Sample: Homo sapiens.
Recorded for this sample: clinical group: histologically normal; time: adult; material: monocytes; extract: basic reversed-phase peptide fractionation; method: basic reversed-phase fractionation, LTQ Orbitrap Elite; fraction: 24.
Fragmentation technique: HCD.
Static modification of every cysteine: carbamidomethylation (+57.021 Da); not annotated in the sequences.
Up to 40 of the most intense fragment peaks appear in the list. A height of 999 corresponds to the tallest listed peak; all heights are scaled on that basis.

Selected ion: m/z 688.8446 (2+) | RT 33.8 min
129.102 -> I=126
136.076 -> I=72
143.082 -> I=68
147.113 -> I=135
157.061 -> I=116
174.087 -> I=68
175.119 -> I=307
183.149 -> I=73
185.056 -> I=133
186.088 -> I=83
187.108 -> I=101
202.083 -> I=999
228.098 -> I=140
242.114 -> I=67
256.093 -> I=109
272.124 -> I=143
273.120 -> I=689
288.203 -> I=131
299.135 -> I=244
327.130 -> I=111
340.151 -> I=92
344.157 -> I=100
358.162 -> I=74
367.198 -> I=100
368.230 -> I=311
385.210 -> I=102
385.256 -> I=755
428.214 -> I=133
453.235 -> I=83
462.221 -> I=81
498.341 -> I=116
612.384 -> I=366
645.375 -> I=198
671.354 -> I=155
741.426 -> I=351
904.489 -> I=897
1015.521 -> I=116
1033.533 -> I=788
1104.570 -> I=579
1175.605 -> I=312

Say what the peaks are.
y1	175.119
y2	288.203
y3	385.256
y4	498.341
y5	612.384
y6	741.426
y7	904.489
y8	1033.533
y9	1104.570
y10	1175.605
b2	202.083
b3	273.120
b4	344.157
y3-NH3	368.230
y8-H2O	1015.521
b2-NH3	185.056
b3-NH3	256.093
b4-NH3	327.130
a2	174.087
int AA	143.082
int NA	186.088
int AAE	272.124
immonium Y	136.076

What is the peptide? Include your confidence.
SNAAEYENIPIR, probability 99%

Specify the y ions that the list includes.
y1, y2, y3, y4, y5, y6, y7, y8, y9 and y10.